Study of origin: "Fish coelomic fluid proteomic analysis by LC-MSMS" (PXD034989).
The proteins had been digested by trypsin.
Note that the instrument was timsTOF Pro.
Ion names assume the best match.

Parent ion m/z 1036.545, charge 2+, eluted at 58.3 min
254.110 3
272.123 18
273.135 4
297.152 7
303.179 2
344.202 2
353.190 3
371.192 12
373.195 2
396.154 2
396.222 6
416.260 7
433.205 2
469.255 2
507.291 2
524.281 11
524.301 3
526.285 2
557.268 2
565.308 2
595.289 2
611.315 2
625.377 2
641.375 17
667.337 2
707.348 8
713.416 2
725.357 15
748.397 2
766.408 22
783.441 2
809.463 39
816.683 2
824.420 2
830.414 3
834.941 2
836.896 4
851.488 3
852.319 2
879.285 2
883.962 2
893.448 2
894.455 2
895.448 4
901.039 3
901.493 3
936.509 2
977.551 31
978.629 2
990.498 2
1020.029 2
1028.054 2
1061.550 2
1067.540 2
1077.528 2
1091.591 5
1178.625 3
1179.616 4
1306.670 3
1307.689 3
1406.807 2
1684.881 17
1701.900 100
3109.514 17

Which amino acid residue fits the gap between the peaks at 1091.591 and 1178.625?
The step is 87.034; serine (S) has residue mass 87.032 and matches it.

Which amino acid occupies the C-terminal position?
Arginine, written R.

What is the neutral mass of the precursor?
With 1.00728 as the proton mass, (m/z − 1.00728) × 2 = 2071.075 Da.

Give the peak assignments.
254.110 = b3-H2O; 272.123 = b3; 303.179 = y2; 371.192 = b4; 396.222 = int VPAQ; 416.260 = y3; 507.291 = int PAPQL; 524.281 = int PAQVQ; 611.315 = int PAQVQS; 641.375 = y5; 667.337 = b7; 748.397 = b8-H2O; 766.408 = b8; 809.463 = y7; 894.455 = b9; 936.509 = y18 2+; 977.551 = y9; 1077.528 = b11-H2O; 1091.591 = y10; 1178.625 = y11; 1306.670 = y12; 1684.881 = y16-NH3; 1701.900 = y16

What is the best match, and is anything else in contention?
(+42.01)-ASAVPAQVQSNPAPAPQLQR
How sure: 99%

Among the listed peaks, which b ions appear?
b3, b4, b7, b8 and b9.

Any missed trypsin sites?
Zero.

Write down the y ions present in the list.
y2, y3, y5, y7, y9, y10, y11, y12, y16 and y18.